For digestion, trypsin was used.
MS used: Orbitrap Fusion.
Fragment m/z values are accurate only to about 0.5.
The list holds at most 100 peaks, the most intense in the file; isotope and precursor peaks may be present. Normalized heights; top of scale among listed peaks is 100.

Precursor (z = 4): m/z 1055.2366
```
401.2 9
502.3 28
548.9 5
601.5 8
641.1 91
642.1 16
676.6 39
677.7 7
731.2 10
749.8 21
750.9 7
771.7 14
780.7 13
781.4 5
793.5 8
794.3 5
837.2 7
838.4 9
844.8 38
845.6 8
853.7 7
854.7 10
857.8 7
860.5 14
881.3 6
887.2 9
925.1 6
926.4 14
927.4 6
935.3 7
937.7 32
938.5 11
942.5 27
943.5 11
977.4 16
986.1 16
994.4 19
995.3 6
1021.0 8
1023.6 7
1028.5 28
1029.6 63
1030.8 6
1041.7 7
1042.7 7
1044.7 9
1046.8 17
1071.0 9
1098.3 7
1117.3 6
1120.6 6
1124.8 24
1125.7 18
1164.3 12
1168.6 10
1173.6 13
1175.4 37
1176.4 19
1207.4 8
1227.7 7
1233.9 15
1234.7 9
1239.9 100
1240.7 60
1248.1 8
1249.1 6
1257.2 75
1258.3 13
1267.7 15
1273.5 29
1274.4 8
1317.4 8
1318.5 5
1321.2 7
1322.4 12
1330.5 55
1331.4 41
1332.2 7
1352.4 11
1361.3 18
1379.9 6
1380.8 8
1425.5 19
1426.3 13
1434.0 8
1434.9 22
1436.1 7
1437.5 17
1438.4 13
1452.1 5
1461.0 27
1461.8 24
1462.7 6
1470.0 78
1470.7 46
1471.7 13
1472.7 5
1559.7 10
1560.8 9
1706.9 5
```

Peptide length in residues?
It contains 36 residues.

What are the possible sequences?
DDRLNSLTDESVDVFYTC[Carbamidomethyl]TLC[Carbamidomethyl]QSFAPSHVC[Carbamidomethyl]VVTPER (confidence 99%)

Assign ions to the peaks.
y3 at 401.2 | y4 at 502.3 | y9 2+ at 548.9 | y5 at 601.5 | y11 2+ at 641.1 | y12 2+ at 676.6 | b14 2+ at 780.7 | y14 2+ at 793.5 | y21 3+ at 838.4 | y7 at 860.5 | y16 2+ at 937.7 | y8-NH3 at 942.5 | y8-NH3 isotope at 943.5 | b17 2+ at 986.1 | y18 2+ at 1044.7 | y19 2+ at 1124.8 | y20 2+ at 1175.4 | b32 3+ at 1239.9 | b33 3+ at 1273.5 | y22-H2O 2+ at 1321.2 | y22 2+ at 1330.5 | y23 2+ at 1379.9 | b24 2+ at 1434.0 | y24 2+ at 1437.5 | b25 2+ at 1470.0 | b14 at 1559.7 | b14 isotope at 1560.8 | b15 at 1706.9

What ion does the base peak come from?
The peak at m/z 1239.9 is b32 3+: the first 32 residues (DDRLNSLTDESVDVFYTCTLCQSFAPSHVCVV), charge 3+.

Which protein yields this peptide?
CO-methylating acetyl-CoA synthase (acsB, A0AAC9W319), residues 475 to 510; the same sequence is also encoded elsewhere (other genes: 1).

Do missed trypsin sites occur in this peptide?
Count: 1. Location: after R3.